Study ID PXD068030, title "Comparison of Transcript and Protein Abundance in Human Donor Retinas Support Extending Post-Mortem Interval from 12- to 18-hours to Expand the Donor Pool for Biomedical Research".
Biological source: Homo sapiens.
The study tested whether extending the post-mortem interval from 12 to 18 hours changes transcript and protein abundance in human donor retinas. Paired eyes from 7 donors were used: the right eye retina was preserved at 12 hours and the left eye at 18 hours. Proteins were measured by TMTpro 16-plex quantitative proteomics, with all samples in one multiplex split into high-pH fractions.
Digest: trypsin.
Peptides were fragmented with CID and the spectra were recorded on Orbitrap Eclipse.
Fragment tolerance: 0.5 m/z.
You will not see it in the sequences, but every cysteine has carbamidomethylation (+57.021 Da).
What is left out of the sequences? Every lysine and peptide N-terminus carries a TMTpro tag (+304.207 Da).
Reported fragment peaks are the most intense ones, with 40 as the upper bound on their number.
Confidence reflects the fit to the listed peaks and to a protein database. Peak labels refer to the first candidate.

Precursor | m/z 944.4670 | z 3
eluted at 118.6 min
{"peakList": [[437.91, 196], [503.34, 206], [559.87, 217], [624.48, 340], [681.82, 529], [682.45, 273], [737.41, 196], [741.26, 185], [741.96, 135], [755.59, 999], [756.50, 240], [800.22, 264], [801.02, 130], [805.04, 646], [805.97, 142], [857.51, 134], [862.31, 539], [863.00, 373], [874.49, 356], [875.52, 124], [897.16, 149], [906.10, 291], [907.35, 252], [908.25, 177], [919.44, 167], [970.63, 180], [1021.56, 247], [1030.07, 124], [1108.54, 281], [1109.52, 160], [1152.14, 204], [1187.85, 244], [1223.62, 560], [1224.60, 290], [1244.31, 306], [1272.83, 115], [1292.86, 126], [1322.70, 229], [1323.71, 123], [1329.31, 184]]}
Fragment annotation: [(437.91, "b5 2+ or y8 2+"), (503.34, "b6 2+"), (559.87, "b7 2+"), (624.48, "b8 2+ or b3"), (681.82, "b9 2+"), (737.41, "b4"), (755.59, "b10 2+"), (805.04, "b11 2+"), (857.51, "y15 2+ or y8-NH3"), (862.31, "b12 2+"), (874.49, "y8 or b5"), (897.16, "b13-H2O 2+"), (906.10, "b13 2+"), (970.63, "b14-H2O 2+ or y17-H2O 2+"), (1021.56, "y9"), (1030.07, "b15 2+"), (1108.54, "y10"), (1109.52, "y10 M+1"), (1152.14, "b17 2+"), (1187.85, "b18 2+"), (1223.62, "y11"), (1224.60, "y11 M+1"), (1244.31, "b19 2+"), (1272.83, "b20 2+"), (1322.70, "y12"), (1323.71, "y12 M+1"), (1329.31, "b21 2+")]
Suggested sequence: DFGLHMLEDFVDSFTEDALGLR 0.99
Mods: only the fixed ones | Formula: C121[13C]7H192N28[15N]2O40S | Calculated monoisotopic mass: 2830.3808 Da | Precursor error: -0.6 ppm | Bonds covered: 14 of 21 | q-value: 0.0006 | From protein: Soluble lamin-associated protein of 75 kDa (FAM169A, Q9Y6X4) | Residues: 193-214 | Neutral mass: 2830.379 Da